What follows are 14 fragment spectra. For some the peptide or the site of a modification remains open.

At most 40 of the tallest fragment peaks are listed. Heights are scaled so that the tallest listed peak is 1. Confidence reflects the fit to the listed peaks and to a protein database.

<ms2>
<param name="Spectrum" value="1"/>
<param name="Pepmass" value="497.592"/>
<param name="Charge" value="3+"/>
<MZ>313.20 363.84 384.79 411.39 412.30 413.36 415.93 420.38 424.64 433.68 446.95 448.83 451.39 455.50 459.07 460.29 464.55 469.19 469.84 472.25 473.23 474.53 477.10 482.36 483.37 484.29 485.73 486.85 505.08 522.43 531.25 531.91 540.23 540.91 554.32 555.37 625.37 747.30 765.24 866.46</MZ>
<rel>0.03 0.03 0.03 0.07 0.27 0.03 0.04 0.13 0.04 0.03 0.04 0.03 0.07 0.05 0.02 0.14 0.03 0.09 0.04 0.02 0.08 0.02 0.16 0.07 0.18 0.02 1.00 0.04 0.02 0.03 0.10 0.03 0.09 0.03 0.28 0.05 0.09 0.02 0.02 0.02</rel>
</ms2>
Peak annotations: y4 = 412.30; y5 +A = 483.37; y6 +A = 554.32; y7(2+) +A = 313.20; y8(2+) +T = 363.84; b7 = 765.24; b8 +T = 866.46; b8(2+) = 433.68; b9(2+) +A = 469.19; b8-H3PO4(2+) = 384.79; b9-H3PO4(2+) = 420.38; b11-H2O(2+) = 531.25; b9-H2O(2+) or y14(3+) = 460.29; b11(2+) or b12-H3PO4(2+) = 540.23; y7 or y13(2+) = 625.37; y4 iso1 = 413.36; y6 iso1 = 555.37
Putative IDs:
1) IKSPS(ph)ATTAAAPPAK: possible, 45%
2) IKS(ph)PSATTAAAPPAK: possible, 40%
Same sequence; the site is what is uncertain.

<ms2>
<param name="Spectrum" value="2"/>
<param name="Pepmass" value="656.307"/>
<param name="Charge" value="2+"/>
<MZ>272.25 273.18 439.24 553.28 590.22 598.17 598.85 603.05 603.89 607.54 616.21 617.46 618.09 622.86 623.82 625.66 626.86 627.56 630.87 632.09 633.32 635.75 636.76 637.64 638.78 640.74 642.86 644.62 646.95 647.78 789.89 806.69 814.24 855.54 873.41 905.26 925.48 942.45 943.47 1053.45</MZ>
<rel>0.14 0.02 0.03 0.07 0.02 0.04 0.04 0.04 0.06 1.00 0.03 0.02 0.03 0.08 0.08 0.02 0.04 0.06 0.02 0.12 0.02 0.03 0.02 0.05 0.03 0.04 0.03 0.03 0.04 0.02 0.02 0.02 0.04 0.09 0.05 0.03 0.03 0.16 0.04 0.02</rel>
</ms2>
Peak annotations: y2 +PR = 272.25; y3 +S(ph) = 439.24; y7 = 942.45; b7 = 873.41; y5-H3PO4 = 553.28; y7-NH3 = 925.48; y8-NH3 = 1053.45; b7-H2O = 855.54; precursor-H3PO4(2+) = 607.54; y7 iso1 = 943.47
Putative IDs:
1) KLQQYPDS(ph)PR: confident, 99%
Explained intensity: 59%
Order not fixed by the main ion series: K1-Q3, Q4-D7, P9-R10

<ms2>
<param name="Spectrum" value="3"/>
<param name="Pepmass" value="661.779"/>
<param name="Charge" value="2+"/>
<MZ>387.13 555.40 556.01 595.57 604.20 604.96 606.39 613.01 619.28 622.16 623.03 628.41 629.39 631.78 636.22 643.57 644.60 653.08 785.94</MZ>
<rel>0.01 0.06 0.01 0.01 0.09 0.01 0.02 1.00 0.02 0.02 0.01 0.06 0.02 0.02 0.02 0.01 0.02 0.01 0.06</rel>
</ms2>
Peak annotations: y5 = 606.39; y9(2+) = 604.20; y9-H3PO4(2+) = 555.40; b5-H3PO4 = 619.28; precursor-H3PO4(2+) = 613.01
Putative IDs:
1) DRDYS(ph)FGNLR: probable, 90%
Explained intensity: 80%
Order not fixed by the main ion series: R2-S5, F6-R10

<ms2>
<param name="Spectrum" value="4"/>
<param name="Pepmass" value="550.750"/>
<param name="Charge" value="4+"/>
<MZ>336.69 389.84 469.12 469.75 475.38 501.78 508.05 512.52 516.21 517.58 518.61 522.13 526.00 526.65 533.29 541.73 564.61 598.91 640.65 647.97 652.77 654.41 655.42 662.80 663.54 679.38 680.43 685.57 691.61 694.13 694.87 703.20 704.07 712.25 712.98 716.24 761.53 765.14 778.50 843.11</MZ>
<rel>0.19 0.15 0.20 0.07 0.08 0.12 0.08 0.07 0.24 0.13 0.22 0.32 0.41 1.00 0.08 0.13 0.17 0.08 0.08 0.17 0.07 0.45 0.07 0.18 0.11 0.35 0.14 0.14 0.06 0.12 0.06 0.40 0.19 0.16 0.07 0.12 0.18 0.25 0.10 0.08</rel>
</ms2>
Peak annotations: y6(2+) = 336.69; y10(2+) = 564.61; y11(2+) +S(ph) = 647.97; y13(2+) +VQ = 761.53; y13(3+) = 508.05; y14(2+) +Y = 843.11; b4 = 516.21; b5 +Y = 679.38; b6 +V = 778.50; b6(2+) = 389.84; b12(2+) = 765.14; b17(3+) = 685.57; y11-H3PO4(2+) = 598.91; y12-H3PO4(2+) = 662.80; b17-H3PO4(3+) = 652.77; y12(2+) or y13-H3PO4(2+) = 712.25; precursor-H3PO4(4+) = 526.65; b5 iso1 = 680.43
Putative IDs:
1) RPVYYVQS(ph)PSRDSHDGEK: likely, 80%
2) RPVYYVQSPS(ph)RDSHDGEK: unlikely, 5%
3) other: unlikely, 15%
Same sequence; the site is what is uncertain.

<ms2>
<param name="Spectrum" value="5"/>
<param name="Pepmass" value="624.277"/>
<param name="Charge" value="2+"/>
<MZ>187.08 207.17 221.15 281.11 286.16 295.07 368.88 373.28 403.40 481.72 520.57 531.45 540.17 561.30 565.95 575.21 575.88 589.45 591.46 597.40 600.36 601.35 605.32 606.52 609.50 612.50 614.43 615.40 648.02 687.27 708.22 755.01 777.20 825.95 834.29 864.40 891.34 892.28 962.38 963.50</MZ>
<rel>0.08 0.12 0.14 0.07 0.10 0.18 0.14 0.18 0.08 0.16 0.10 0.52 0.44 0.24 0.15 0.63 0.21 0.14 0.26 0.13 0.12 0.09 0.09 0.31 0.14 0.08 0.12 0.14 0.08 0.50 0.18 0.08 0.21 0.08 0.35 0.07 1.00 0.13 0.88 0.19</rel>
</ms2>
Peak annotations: y3 +PTR = 373.28; y4 +S(ph) = 540.17; y5 +F = 687.27; y6 +F = 834.29; y7 +G = 891.34; y8 +A = 962.38; y8(2+) = 481.72; y9(2+) +V = 531.45; b2 +DA = 187.08; b3 +V = 286.16; b6 +AGF = 561.30; b6(2+) = 281.11; b7 +F = 708.22; y6-H3PO4(2+) = 368.88; y8-H3PO4 = 864.40; precursor-H3PO4(2+) = 575.21; precursor-H2O(2+) = 615.40; y7 iso1 = 892.28
Putative IDs:
1) DAVAGFFS(ph)PTR: confident, 98%
Explained intensity: 65%
Order not fixed by the main ion series: D1-A2, P9-R11

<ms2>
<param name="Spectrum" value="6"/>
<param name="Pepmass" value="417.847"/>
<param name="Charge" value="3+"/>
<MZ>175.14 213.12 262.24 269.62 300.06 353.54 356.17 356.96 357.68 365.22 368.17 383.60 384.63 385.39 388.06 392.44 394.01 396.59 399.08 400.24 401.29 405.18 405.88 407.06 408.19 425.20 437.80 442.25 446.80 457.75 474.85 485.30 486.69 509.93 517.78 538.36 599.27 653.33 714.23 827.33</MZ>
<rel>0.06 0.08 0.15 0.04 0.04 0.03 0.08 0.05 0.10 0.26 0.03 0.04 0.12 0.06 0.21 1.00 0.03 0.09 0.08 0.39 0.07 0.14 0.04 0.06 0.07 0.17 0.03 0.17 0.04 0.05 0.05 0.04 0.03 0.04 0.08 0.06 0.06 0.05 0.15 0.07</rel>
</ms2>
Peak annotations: y1 +R = 175.14; y2 +S = 262.24; y3 +Y = 425.20; y3(2+) = 213.12; y4 +I = 538.36; y5 +D = 653.33; b5 = 599.27; b5(2+) = 300.06; b6 +D = 714.23; b6(2+) = 357.68; b7 +I = 827.33; y3-NH3 = 408.19; b7-H2O(2+) = 405.18; b8-H3PO4(2+) = 446.80; b8-H2O(2+) = 486.69; a4 = 442.25; b7-H3PO4(2+) or b3-H2O = 365.22
Putative IDs:
1) S(ph)KSSEDIYSR: possible, 40%
2) SKS(ph)SEDIYSR: possible, 40%
3) SKSS(ph)EDIYSR: unlikely, 20%
Same sequence; the site is what is uncertain.

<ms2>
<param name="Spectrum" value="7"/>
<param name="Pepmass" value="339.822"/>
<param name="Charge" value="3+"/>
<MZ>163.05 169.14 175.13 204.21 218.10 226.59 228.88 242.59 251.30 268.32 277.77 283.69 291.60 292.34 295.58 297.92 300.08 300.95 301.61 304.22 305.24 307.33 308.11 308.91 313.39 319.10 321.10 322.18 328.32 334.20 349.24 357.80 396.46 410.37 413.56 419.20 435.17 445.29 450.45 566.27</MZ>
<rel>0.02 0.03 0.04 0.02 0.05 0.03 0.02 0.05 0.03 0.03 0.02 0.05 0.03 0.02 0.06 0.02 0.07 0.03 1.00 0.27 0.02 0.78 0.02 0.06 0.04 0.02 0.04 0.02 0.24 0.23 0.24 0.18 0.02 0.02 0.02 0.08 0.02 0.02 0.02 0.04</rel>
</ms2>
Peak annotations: y1 +R = 175.13; y2 +E = 304.22; y3 +D = 419.20; y4 +F = 566.27; y4(2+) = 283.69; b5(2+) = 357.80; b4-H3PO4(2+) = 251.30; b5-H3PO4(2+) = 308.91; precursor-H3PO4(3+) = 307.33; precursor-H2O(3+) = 334.20
Putative IDs:
1) KRS(ph)FDER: confident, 99%
Explained intensity: 43%
Order not fixed by the main ion series: K1-S3

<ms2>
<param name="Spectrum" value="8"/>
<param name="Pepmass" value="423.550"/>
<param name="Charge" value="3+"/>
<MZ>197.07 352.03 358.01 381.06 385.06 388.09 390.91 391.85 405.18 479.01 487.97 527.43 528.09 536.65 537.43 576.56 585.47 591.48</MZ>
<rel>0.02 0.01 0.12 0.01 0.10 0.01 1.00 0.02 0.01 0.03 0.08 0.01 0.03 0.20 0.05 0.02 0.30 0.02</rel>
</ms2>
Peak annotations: y10(2+) = 585.47; b2 +VP = 197.07; y9-H3PO4(2+) = 487.97; y9(2+) or y10-H3PO4(2+) = 536.65; precursor-H3PO4(3+) = 390.91
Putative IDs:
1) VPS(ph)LSSLSSRR: unlikely, 20%
2) VPSLS(ph)SLSSRR: unlikely, 20%
3) VPSLSS(ph)LSSRR: unlikely, 15%
4) other: possible, 45%
Same sequence; the site is what is uncertain.

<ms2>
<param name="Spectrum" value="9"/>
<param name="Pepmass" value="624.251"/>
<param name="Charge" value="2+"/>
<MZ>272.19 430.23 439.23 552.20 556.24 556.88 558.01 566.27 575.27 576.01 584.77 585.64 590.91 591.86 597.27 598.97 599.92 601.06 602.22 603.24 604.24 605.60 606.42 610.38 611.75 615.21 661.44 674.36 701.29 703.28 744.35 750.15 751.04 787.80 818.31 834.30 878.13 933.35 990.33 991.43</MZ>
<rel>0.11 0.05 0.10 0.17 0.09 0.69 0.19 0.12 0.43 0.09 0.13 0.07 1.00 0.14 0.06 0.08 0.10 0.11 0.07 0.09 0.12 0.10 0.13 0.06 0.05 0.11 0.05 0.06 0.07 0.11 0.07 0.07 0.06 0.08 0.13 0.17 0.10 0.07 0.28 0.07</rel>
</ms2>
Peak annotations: y2 +PR = 272.19; y3 +S(ph) = 439.23; y4 +Y = 602.22; y5 +T = 703.28; y6 +D = 818.31; y7 +D = 933.35; y8 +G = 990.33; y9(2+) +L = 552.20; b5 = 430.23; precursor-H3PO4(2+) = 575.27; precursor-H2O(2+) = 615.21; y8 iso1 = 991.43
Putative IDs:
1) SGLGDDTYS(ph)PR: probable, 95%
Explained intensity: 29%
Order not fixed by the main ion series: S1-G2, P10-R11

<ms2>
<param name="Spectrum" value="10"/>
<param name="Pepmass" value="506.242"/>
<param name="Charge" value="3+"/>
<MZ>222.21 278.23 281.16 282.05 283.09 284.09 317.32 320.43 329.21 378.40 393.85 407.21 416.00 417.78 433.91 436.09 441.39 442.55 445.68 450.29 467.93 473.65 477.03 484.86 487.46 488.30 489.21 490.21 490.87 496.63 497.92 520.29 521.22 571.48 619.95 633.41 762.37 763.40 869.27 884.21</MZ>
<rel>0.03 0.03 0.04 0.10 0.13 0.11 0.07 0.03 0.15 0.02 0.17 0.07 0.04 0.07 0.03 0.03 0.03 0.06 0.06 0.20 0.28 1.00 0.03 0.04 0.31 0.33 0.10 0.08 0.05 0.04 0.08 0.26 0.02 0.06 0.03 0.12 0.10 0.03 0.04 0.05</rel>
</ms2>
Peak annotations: y2 +MK = 278.23; y3 +E = 407.21; y4 +I = 520.29; y5 +L = 633.41; y5(2+) = 317.32; y6 +E = 762.37; y7(2+) +Q = 445.68; b6(2+) = 378.40; b6-H3PO4(2+) = 329.21; b7-H3PO4(2+) = 393.85; b8-H3PO4(2+) = 450.29; b10-H3PO4(2+) = 571.48; precursor-H3PO4(3+) = 473.65; y4 iso1 = 521.22; y6 iso1 = 763.40
Putative IDs:
1) KS(ph)PSFQELIEMK: likely, 80%
2) KSPS(ph)FQELIEMK: unlikely, 20%
Same sequence; the site is what is uncertain.

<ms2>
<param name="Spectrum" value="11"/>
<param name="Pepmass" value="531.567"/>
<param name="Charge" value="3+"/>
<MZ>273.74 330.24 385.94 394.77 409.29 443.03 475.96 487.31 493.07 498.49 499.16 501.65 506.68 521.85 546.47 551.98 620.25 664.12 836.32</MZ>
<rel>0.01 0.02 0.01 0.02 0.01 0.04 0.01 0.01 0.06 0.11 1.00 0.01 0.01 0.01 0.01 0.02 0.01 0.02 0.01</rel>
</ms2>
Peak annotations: y11(2+) = 664.12; b8-H3PO4 = 836.32; precursor-H3PO4(3+) = 499.16
Putative IDs:
1) S(ph)VSHAQDELHSFR: likely, 75%
2) SVS(ph)HAQDELHSFR: unlikely, 25%
Same sequence; the site is what is uncertain.

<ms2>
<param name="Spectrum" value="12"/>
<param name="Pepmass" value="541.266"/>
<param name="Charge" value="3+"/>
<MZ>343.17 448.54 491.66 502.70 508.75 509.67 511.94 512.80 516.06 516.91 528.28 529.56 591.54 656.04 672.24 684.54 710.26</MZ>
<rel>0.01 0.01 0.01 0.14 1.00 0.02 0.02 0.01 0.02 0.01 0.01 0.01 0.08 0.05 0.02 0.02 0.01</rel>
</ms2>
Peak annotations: y10(2+) = 591.54; y11(2+) +E = 656.04; precursor-H3PO4(3+) = 508.75
Putative IDs:
1) S(ph)SGEISPEREPLIK: possible, 50%
2) SS(ph)GEISPEREPLIK: possible, 40%
Same sequence; the site is what is uncertain.

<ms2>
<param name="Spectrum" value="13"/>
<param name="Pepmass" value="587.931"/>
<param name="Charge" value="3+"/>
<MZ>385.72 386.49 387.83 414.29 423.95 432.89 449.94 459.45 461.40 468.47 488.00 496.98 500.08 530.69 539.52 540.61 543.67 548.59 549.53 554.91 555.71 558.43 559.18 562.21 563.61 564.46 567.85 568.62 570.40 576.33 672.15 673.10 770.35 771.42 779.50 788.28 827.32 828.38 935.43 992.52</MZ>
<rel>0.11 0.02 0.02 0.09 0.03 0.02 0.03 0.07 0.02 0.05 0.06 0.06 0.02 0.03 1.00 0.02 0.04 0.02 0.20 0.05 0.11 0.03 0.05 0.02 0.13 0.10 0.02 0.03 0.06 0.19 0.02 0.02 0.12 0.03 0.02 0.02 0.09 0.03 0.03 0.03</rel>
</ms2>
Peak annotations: y7 = 770.35; y7(2+) = 385.72; y8 +G = 827.32; y8(2+) = 414.29; y9(2+) +A = 449.94; b9(2+) = 432.89; b10 +A = 935.43; b10(2+) = 468.47; b11 +G = 992.52; b11(2+) = 496.98; b17(3+) = 539.52; precursor-H3PO4(3+) = 555.71; y7 iso1 = 771.42; y8 iso1 = 828.38
Putative IDs:
1) APELHTGGTAGPSSNS(ph)AK: possible, 45%
2) APELHTGGTAGPSS(ph)NSAK: unlikely, 25%
3) APELHTGGTAGPS(ph)SNSAK: unlikely, 15%
Same sequence; the site is what is uncertain.

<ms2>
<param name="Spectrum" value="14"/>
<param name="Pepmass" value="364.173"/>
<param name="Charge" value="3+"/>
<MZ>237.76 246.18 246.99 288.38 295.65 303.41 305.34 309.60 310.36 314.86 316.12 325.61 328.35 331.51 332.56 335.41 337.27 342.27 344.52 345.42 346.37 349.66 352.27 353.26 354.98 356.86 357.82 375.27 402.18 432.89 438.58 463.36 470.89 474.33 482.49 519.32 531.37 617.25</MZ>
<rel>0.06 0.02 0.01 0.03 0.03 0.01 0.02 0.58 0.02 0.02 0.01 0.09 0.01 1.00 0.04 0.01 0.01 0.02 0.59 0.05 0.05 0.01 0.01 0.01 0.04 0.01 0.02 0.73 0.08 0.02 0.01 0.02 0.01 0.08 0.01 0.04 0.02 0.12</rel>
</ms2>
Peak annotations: y2 +IR = 288.38; y3 +S = 375.27; y4 +V = 474.33; y4(2+) = 237.76; y5 +G = 531.37; y6(2+) +P = 314.86; b6 = 617.25; b8(2+) +VS = 402.18; b6-H3PO4 = 519.32; b6(2+) or b7-H3PO4(2+) = 309.60; precursor-H3PO4(3+) = 331.51
Putative IDs:
1) HSAS(ph)PGVSIR: likely, 80%
2) HS(ph)ASPGVSIR: unlikely, 15%
Same sequence; the site is what is uncertain.

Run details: The biological material was derived from Arabidopsis thaliana. Cleaved with trypsin. The data come from LTQ Orbitrap. Fragment m/z values are accurate only to about 0.5.